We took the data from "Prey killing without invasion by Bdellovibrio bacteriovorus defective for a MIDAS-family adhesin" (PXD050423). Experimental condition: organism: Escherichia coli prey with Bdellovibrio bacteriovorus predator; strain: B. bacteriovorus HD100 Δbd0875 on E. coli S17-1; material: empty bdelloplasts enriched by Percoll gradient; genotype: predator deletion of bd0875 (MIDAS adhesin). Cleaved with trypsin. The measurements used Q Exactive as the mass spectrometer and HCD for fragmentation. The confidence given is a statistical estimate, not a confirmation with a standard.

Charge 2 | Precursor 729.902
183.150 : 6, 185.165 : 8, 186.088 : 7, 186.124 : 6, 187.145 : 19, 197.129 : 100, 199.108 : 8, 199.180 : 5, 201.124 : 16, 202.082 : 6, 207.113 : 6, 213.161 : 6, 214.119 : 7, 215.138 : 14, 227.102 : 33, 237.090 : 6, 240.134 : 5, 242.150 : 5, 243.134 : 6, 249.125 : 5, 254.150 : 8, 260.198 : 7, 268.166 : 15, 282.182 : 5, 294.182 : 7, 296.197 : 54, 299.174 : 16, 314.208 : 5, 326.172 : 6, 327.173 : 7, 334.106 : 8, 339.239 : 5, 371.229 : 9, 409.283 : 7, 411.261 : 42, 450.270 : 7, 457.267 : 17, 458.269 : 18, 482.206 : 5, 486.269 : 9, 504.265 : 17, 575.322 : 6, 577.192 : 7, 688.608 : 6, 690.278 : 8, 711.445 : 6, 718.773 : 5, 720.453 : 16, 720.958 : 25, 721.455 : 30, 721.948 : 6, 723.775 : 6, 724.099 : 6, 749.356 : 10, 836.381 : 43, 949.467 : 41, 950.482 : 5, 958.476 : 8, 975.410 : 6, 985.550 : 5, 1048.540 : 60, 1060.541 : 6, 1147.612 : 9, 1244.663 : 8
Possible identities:
1) LTPVVISNMDEIK, 0.90
Modifications: none
Calculated mass: 1457.7800 Da
Share of listed intensity explained: 57%
Cleavages seen: 8 of 12
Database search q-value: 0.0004
Order taken from the database: L1-T2, N8-M9, D10-E11, I12-K13
Peak identities:
183.150 : 6 ?, 185.165 : 8 int VI-CO, 186.088 : 7 ?, 186.124 : 6 ?, 187.145 : 19 a2, 197.129 : 100 b2-H2O, 199.108 : 8 int TP, 199.180 : 5 ?, 201.124 : 16 int IS, 202.082 : 6 int SN, 207.113 : 6 ?, 213.161 : 6 int VI, 214.119 : 7 ?, 215.138 : 14 b2, 227.102 : 33 ?, 237.090 : 6 ?, 240.134 : 5 ?, 242.150 : 5 ?, 243.134 : 6 int EI, 249.125 : 5 ?, 254.150 : 8 ?, 260.198 : 7 y2, 268.166 : 15 ?, 282.182 : 5 ?, 294.182 : 7 b3-H2O, 296.197 : 54 int PVV, 299.174 : 16 ?, 314.208 : 5 ?, 326.172 : 6 ?, 327.173 : 7 ?, 334.106 : 8 ?, 339.239 : 5 ?, 371.229 : 9 y3-H2O, 409.283 : 7 int PVVI, 411.261 : 42 b4, 450.270 : 7 ?, 457.267 : 17 ?, 458.269 : 18 ?, 482.206 : 5 ?, 486.269 : 9 ?, 504.265 : 17 y4, 575.322 : 6 ?, 577.192 : 7 ?, 688.608 : 6 ?, 690.278 : 8 ?, 711.445 : 6 ?, 718.773 : 5 ?, 720.453 : 16 ?, 720.958 : 25 ?, 721.455 : 30 ?, 721.948 : 6 ?, 723.775 : 6 ?, 724.099 : 6 ?, 749.356 : 10 y6, 836.381 : 43 y7, 949.467 : 41 y8, 950.482 : 5 ?, 958.476 : 8 ?, 975.410 : 6 ?, 985.550 : 5 ?, 1048.540 : 60 y9, 1060.541 : 6 ?, 1147.612 : 9 y10, 1244.663 : 8 y11